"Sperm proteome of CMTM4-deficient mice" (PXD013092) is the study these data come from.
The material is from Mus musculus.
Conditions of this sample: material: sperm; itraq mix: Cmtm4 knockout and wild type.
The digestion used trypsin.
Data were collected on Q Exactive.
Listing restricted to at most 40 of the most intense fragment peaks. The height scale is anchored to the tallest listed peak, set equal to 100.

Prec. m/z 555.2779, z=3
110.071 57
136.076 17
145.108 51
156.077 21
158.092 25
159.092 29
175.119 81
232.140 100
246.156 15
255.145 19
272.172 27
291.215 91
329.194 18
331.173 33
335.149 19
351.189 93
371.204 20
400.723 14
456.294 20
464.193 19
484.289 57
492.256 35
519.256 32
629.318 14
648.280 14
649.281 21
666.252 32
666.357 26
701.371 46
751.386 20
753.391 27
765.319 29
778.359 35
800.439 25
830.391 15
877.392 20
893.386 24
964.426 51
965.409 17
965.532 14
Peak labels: b5 2+ = 351.189 | y1 = 175.119 | whole tag = 145.108 | b5 = 701.371 | y5 = 666.252 | y6 = 765.319 | b6 = 800.439 | y1-NH3 = 158.092 | y2 = 335.149 | y3 = 464.193 | b6 2+ = 400.723
Best hit: [iTRAQ4plex]-GRVEDVVVSDEC[Carbamidomethyl]R
Confidence: 99%
Chemical formula: C64[13C]3H114N21[15N]O25S
Explained intensity: 33%
Bond coverage: 7 of 12
Residues the ladder does not order: G1-D5, S9-D10